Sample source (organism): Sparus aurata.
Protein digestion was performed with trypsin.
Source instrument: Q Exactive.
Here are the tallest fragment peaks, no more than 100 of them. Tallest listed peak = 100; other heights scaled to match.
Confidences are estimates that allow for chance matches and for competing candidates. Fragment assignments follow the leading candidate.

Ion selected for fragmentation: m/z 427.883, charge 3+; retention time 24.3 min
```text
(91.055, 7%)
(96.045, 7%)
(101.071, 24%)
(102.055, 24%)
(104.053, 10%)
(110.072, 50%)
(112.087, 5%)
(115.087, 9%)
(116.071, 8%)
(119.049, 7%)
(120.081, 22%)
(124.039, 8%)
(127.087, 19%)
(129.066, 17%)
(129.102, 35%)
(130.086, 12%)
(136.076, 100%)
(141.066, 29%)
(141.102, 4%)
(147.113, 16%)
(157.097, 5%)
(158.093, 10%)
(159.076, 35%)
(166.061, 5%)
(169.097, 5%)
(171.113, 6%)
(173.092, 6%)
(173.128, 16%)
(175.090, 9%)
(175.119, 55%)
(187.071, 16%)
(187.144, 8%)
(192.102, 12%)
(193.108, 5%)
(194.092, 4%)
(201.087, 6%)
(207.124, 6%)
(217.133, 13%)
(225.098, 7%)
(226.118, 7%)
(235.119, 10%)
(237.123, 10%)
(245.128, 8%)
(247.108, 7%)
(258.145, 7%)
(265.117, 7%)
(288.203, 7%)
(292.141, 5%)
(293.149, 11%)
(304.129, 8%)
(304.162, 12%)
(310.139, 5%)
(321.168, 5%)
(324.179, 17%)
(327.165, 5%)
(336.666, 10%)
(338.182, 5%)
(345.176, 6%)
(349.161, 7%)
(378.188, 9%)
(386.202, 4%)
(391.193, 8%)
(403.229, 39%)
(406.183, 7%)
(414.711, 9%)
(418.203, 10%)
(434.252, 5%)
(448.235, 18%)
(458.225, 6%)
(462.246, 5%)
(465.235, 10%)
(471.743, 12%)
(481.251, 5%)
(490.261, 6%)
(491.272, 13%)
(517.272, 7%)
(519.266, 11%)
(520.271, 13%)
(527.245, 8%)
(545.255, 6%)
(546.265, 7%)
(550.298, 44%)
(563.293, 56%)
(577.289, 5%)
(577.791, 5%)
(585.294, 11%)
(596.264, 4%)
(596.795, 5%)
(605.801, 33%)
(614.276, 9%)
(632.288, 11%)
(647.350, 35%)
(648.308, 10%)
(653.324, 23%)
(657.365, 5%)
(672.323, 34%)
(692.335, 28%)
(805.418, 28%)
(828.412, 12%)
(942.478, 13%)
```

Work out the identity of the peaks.
y1 175.119, y2 338.182, y4 563.293, y5 692.335, y6 805.418, y7 942.478, y7++ 471.743, y8++ 520.271, y10++ 577.289, y11++ 605.801, b2 129.066, y4-NH3 546.265, y11-H2O++ 596.795, b4-H2O 225.098, b11-H2O++ 545.255, a2 101.071, a3 158.093, int. GPH 292.141, int. GGPH 349.161, imm E 102.055, imm H 110.072, imm R-NH3 112.087, imm Y 136.076, y10++ iso1 577.791

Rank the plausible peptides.
AGGGPHIEPQYR
Estimated confidence: 99%
Close rivals: none

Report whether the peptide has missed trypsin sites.
No missed cleavages.

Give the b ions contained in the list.
b2.

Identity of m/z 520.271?
The identity of the m/z 520.271 peak is y8++: the last 8 residues (PHIEPQYR), charge 2+.